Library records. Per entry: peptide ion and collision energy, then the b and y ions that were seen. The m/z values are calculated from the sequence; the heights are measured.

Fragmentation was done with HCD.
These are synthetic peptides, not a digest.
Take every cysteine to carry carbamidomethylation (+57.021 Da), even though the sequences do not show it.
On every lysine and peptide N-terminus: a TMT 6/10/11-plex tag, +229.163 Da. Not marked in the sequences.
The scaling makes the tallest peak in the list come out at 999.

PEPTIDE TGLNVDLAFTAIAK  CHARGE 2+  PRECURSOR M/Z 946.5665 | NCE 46
{331.218, 280} "b1"
{376.276, 310} "y1"
{388.239, 480} "b2"
{447.313, 320} "y2"
{501.323, 330} "b3"
{560.397, 120} "y3"
{615.366, 639} "b4"
{631.434, 70} "y4"
{714.435, 130} "b5"
{732.482, 60} "y5"
{829.462, 999} "b6"
{879.550, 40} "y6"
{942.546, 190} "b7"
{950.587, 20} "y7"
{1013.583, 150} "b8"
{1063.671, 20} "y8"
{1160.651, 50} "b9"
{1261.699, 20} "b10"

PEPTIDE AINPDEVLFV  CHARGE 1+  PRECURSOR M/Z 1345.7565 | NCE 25
{301.207, 80} "b1"
{414.291, 200} "b2"
{528.334, 539} "b3"
{625.387, 30} "b4"
{740.414, 410} "b5"
{818.429, 80} "y7"
{869.457, 460} "b6"
{932.472, 40} "y8"
{968.525, 889} "b7"
{1045.556, 20} "y9"
{1081.609, 999} "b8"
{1228.677, 659} "b9"

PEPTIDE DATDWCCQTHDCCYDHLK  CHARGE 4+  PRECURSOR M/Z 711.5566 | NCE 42
{313.713, 110} "y3 2+"
{345.197, 180} "b1"
{371.226, 20} "y4 2+"
{376.276, 759} "y1"
{416.234, 140} "b2"
{452.758, 10} "y5 2+"
{489.360, 529} "y2"
{492.890, 10} "y9 3+"
{517.282, 130} "b3"
{532.773, 20} "y6 2+"
{612.789, 30} "y7 2+"
{626.419, 200} "y3"
{632.309, 999} "b4"
{670.302, 40} "y8 2+"
{738.832, 40} "y9 2+"
{741.446, 70} "y4"
{789.356, 20} "y10 2+"
{810.324, 30} "b11 2+"
{818.388, 130} "b5"
{904.509, 30} "y5"
{978.419, 60} "b6"
{1064.540, 20} "y6"
{1138.449, 20} "b7"
{1224.570, 20} "y7"
{1266.508, 10} "b8"
{1339.597, 20} "y8"

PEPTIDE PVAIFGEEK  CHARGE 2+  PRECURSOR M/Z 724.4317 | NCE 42
{327.223, 60} "b1"
{376.276, 410} "y1"
{426.291, 689} "b2"
{497.328, 999} "b3"
{505.318, 230} "y2"
{610.413, 350} "b4"
{634.361, 60} "y3"
{691.382, 270} "y4"
{757.481, 110} "b5"
{814.502, 50} "b6"
{838.451, 320} "y5"
{943.545, 70} "b7"
{951.535, 110} "y6"
{1022.572, 130} "y7"
{1072.588, 30} "b8"
{1121.640, 30} "y8"

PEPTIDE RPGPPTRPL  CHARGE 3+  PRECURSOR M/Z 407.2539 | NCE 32
{193.639, 154} "b1 2+"
{229.155, 483} "y2"
{270.676, 252} "b3 2+"
{292.182, 44} "y5 2+"
{319.203, 165} "b4 2+"
{340.708, 241} "y6 2+"
{367.729, 33} "b5 2+"
{385.256, 33} "y3"
{386.271, 77} "b1"
{418.253, 230} "b6 2+"
{486.303, 132} "y4"
{496.304, 88} "b7 2+"
{540.346, 11} "b3"
{583.356, 999} "y5"
{680.409, 187} "y6"
{737.430, 66} "y7"
{834.483, 121} "y8"
{835.499, 55} "b6"

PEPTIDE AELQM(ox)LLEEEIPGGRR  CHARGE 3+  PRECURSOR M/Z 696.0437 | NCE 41
{175.119, 649} "y1"
{271.662, 589} "y5 2+"
{301.207, 130} "b1"
{328.204, 150} "y6 2+"
{331.220, 30} "y2"
{388.242, 20} "y3"
{392.725, 60} "y7 2+"
{430.250, 599} "b2"
{445.263, 80} "y4"
{457.246, 100} "y8 2+"
{521.767, 30} "y9 2+"
{542.316, 609} "y5"
{543.334, 749} "b3"
{578.309, 40} "y10 2+"
{634.852, 50} "y11 2+"
{655.400, 110} "y6"
{671.393, 999} "b4"
{784.442, 70} "y7"
{818.428, 320} "b5"
{913.485, 80} "y8"
{931.512, 130} "b6"
{1042.528, 80} "y9"
{1044.596, 30} "b7"
{1155.612, 40} "y10"
{1173.639, 10} "b8"
{1268.696, 10} "y11"

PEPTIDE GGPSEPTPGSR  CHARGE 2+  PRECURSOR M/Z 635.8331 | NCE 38
{175.119, 230} "y1"
{259.140, 50} "y5 2+"
{262.151, 10} "y2"
{287.192, 140} "b1"
{319.172, 20} "y3"
{344.213, 170} "b2"
{416.225, 190} "y4"
{441.266, 10} "b3"
{517.273, 20} "y5"
{528.298, 120} "b4"
{614.326, 999} "y6"
{657.341, 759} "b5"
{743.368, 20} "y7"
{754.393, 50} "b6"
{830.400, 20} "y8"
{855.441, 300} "b7"
{927.453, 90} "y9"
{984.474, 90} "y10"
{1009.515, 20} "b9"
{1096.547, 70} "b10"

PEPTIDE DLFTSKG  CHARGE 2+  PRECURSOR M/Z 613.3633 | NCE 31
{345.197, 809} "b1"
{433.297, 150} "y2"
{458.281, 639} "b2"
{520.329, 300} "y3"
{575.847, 430} "b6 2+"
{605.350, 609} "b3"
{621.377, 779} "y4"
{706.397, 370} "b4"
{768.445, 869} "y5"
{793.429, 170} "b5"
{881.529, 999} "y6"